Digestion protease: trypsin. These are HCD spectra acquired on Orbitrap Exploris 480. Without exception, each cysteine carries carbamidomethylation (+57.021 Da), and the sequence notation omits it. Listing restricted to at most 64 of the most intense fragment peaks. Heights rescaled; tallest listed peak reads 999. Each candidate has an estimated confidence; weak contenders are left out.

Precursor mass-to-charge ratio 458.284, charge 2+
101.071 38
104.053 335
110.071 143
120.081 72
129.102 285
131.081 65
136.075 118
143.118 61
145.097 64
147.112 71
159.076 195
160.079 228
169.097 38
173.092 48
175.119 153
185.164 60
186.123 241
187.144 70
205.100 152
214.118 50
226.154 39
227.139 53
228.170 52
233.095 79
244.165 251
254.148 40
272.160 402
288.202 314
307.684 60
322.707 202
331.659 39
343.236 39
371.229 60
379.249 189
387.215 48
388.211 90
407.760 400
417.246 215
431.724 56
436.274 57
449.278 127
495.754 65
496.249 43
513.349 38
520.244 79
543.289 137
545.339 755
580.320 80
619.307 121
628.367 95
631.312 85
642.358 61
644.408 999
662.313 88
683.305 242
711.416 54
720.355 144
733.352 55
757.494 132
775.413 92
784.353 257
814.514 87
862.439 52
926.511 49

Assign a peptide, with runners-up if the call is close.
TGIVKELR
Match probability: 0.99
Also possible: none in contention

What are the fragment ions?
131.08 is a2, 159.08 is b2, 175.12 is y1, 228.17 is int. VK, 244.17 is a3, 254.15 is b3-18, 272.16 is b3, 288.20 is y2, 322.71 is y5(2+), 343.24 is a4, 371.23 is b4, 379.25 is y6(2+), 407.76 is y7(2+), 417.25 is y3, 449.28 is prec-18(2+), 545.34 is y4, 628.37 is b6, 644.41 is y5, 757.49 is y6, 814.51 is y7

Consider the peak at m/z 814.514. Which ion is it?
The ion observed at m/z 814.514 is y7. It represents the last 7 residues (GIVKELR), charge 1+.

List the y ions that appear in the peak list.
y1, y2, y3, y4, y5, y6 and y7.